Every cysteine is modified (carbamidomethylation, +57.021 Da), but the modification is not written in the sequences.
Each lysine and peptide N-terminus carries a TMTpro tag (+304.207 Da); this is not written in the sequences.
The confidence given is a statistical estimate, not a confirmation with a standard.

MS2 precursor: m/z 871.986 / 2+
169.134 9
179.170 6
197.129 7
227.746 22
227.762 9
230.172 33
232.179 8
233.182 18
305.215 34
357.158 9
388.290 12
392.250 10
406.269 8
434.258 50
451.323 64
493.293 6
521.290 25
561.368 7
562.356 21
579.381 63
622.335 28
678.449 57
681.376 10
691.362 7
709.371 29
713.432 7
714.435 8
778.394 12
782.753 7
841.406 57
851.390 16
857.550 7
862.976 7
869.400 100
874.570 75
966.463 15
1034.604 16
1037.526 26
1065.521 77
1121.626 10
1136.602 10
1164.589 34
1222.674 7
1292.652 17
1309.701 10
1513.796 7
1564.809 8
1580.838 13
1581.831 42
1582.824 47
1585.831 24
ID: ESTSCPVVQK
Estimated confidence: 0.99
Elemental formula: C62[13C]14H129N15[15N]4O24S
Theoretical neutral mass: 1741.9530 Da
Explained intensity: 76%
Protein: Nucleolar protein 11 (NOL11, Q9H8H0)
Location: 574-583
Interpreted peaks:
169.134  internal PV-CO
197.129  internal PV
305.215  cleaved tag
357.158  internal CPV
406.269  a1
434.258  b1
451.323  y1
493.293  a2
521.290  b2
561.368  y2-H2O
562.356  y2-NH3
579.381  y2
622.335  b3
678.449  y3
681.376  a4
691.362  b4-H2O
709.371  b4
841.406  a5
851.390  b5-H2O
857.550  y5-NH3
862.976  prec-H2O++
869.400  b5
874.570  y5
966.463  b6
1034.604  y6
1037.526  a7
1065.521  b7
1121.626  y7
1136.602  a8
1164.589  b8
1222.674  y8
1292.652  b9
1309.701  y9

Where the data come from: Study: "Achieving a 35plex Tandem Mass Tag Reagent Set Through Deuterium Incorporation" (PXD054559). The specimen is from Homo sapiens. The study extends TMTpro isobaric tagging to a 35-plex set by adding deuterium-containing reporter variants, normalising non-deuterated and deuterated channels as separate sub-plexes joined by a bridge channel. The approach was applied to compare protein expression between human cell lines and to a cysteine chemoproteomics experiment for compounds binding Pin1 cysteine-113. Sample details: material: cells. enzyme=trypsin. Tandem mass spectra were obtained by HCD.